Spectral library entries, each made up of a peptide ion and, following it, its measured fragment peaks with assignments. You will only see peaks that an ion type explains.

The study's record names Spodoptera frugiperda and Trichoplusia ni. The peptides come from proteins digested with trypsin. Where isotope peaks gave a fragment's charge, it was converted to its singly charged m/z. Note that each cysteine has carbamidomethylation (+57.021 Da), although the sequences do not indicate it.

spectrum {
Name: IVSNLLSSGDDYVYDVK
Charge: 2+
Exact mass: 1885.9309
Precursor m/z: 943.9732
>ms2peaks
[129.10, 6](y_1-H2O)  [185.16, 35](a_2)  [202.08, 42](int SN)
[213.16, 17](b_2)  [246.18, 22](y_2)  [315.17, 30](int SNL)
[396.23, 9](b_4-H2O)  [414.24, 28](b_4)  [510.30, 10](b_5-NH3)
[524.27, 30](y_4)  [527.32, 13](b_5)  [786.41, 11](y_6)
[901.43, 24](y_7)  [1073.49, 9](y_9)  [1160.50, 28](y_10)
[1247.54, 100](y_11)  [1360.63, 49](y_12)
}
ID confidence: firm, 99%